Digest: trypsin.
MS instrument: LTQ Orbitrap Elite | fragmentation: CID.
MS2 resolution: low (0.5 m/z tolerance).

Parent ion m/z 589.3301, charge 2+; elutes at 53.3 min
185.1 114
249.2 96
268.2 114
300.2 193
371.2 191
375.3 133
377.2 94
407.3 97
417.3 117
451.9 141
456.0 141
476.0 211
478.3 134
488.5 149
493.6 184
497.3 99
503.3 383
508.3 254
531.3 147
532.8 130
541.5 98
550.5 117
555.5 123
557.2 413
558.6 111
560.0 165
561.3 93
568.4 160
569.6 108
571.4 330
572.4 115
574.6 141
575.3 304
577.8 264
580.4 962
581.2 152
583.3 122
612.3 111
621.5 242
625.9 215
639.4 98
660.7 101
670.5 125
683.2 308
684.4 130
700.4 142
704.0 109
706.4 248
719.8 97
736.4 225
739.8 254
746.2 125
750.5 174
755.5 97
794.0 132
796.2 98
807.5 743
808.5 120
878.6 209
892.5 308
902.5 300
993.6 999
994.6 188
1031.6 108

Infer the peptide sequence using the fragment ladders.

The neutral mass calculated from the precursor m/z 589.3301 and charge 2+ is 1176.646 Da.

y ions in order from the C-terminus, measured from water plus a proton (19.018):
y? 407.3: +388.3 = an unresolved gap
y? 508.3: +101.0 = T
y? 621.5: +113.2 = L/I
y? 750.5: +129.0 = E
y? 807.5: +57.0 = G
y? 878.6: +71.1 = A
y? 993.6: +115.0 = D
What remains between the final y ion and the whole peptide (MH+)? 184.1 = a gap that may be A + L/I, or P + S (this step gives no order)

With a proton (1.007) as the starting point, the b ladder from the N-terminus reads:
b2 185.1: +184.1 = a gap that may be A + L/I, or P + S (this step gives no order)
b3 300.2: +115.1 = D
b4 371.2: +71.0 = A
b? 557.2: +186.0 = a gap that may be W, or A + D, or E + G, or S + V (this step gives no order)
b? 670.5: +113.3 = L/I
b? 1031.6: +361.1 = an unresolved gap
Taking water and the last b ion from MH+ leaves 128.0 = K/Q

Between the cleavages of b 1031.6 and y 407.3, by the precursor mass: 260.2 = a gap that may be E + M, or F + L/I, or L/I + M(+15.99), or P + Y (this step gives no order)

Putting the steps together: (184.1 Da)DAGELT(260.2 Da)(K/Q). This is not a full sequence. I and L are not distinguished.

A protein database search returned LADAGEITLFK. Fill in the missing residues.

LA weighs 184.121, for the gap of 184.1.
LF weighs 260.152, for the gap of 260.2.
Peptide mass: 1176.639 Da (calculated).

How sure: confident
Interpreted peaks: 407.3 y3; 508.3 y4; 621.5 y5; 750.5 y6; 807.5 y7; 878.6 y8; 993.6 y9; 497.3 y9++; 532.8 y10++; 185.1 b2; 300.2 b3; 371.2 b4; 557.2 b6; 670.5 b7; 1031.6 b10; 580.4 p-H2O++; 808.5 y7 isotope; 994.6 y9 isotope